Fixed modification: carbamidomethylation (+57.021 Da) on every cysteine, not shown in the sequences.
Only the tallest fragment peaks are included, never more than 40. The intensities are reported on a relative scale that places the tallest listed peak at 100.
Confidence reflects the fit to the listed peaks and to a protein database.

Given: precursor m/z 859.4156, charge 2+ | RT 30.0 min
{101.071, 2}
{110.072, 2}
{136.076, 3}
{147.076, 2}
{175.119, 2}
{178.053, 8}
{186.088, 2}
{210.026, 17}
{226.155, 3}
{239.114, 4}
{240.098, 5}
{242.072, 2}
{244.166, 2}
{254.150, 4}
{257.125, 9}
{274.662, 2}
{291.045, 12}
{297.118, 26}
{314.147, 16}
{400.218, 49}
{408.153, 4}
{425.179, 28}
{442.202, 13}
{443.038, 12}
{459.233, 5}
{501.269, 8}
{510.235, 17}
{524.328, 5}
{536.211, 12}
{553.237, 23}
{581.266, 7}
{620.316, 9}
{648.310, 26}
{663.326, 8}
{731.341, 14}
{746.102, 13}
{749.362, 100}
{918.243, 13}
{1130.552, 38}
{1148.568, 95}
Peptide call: QGQQQPAAAAEHTPGVQ
P(correct): 90%
Calculated mass: 1716.8180 Da | Error: -0.8 ppm | Matched intensity: 69% | Backbone bonds with an ion: 7 of 16 | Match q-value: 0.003 | Protein match: Uncharacterized protein (CHLRE_06g278102v5, A0A2K3DNW4) | Position in protein: 169-185 | Organism: Chlamydomonas reinhardtii | Termini: one end was not made by the enzyme
Assigned peaks: a(1) (101.071), imm(H) (110.072), y(1) (147.076), b(2) (186.088), int. HT (239.114), int. PGV (254.150), int. QQ (257.125), b(3)-NH3 (297.118), b(3) (314.147), y(4) (400.218), b(4)-NH3 (425.179), b(4) (442.202), y(5) (501.269), b(5)-NH3 (553.237), y(6)-H2O (620.316), y(7)-H2O (749.362), y(12)-H2O (1130.552), y(12) (1148.568)

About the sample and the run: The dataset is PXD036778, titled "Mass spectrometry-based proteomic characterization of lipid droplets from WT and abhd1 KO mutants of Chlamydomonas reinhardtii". This one is from Chlamydomonas reinhardtii. Lipid droplets isolated by sucrose gradient flotation from French-press lysed N-starved cells, detergent and salt washed, trypsin digested, nanoLC-MS/MS on Q Exactive HF, label-free. The proteins were cleaved with trypsin. The data come from Q Exactive HF.